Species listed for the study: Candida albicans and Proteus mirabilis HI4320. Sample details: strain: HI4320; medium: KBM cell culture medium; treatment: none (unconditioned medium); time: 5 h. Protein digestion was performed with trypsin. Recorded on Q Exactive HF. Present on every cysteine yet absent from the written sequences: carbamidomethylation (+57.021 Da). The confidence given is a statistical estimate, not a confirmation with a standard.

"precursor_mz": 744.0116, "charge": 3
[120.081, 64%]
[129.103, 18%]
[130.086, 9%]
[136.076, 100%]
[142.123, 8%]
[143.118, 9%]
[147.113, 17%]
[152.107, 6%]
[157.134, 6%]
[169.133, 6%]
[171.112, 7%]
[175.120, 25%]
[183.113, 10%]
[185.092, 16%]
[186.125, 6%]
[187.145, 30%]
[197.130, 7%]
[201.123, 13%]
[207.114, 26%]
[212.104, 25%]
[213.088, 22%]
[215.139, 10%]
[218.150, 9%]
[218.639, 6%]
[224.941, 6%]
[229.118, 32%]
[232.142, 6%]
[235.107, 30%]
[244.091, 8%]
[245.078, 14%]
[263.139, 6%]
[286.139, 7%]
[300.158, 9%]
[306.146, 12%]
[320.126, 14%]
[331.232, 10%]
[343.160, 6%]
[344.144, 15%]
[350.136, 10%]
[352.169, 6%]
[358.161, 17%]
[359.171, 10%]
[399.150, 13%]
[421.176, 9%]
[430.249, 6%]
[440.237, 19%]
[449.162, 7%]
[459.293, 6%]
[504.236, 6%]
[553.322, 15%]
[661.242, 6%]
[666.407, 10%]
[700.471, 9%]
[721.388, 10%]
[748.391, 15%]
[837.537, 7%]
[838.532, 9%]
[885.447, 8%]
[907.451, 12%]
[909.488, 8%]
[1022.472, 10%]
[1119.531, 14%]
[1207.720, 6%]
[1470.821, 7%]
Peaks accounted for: 147.113 y1, 218.150 y2, 331.232 y3, 459.293 y4, 721.388 y6, 907.451 y8, 1022.472 y9, 1119.531 y10, 229.118 b2, 358.161 b3, 129.103 y1-18, 130.086 y1-17, 201.123 a2, 306.146 int. YAA, 344.144 int. DEV, 350.136 int. YAD, 399.150 int. ADPD, 661.242 int. PDADFD, 120.081 F immonium, 136.076 Y immonium
Best hit: LDEVYAAYADPDADFDQLAK
Match confidence: 99%
Monoisotopic mass: 2229.0114 Da
Mass error: +0.7 ppm
Bonds covered: 10 of 19
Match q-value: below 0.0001
Protein match: Energy-dependent translational throttle protein EttA (ettA, B4EY48)
Protein positions: 104-123
Neutral mass: 2229.013 Da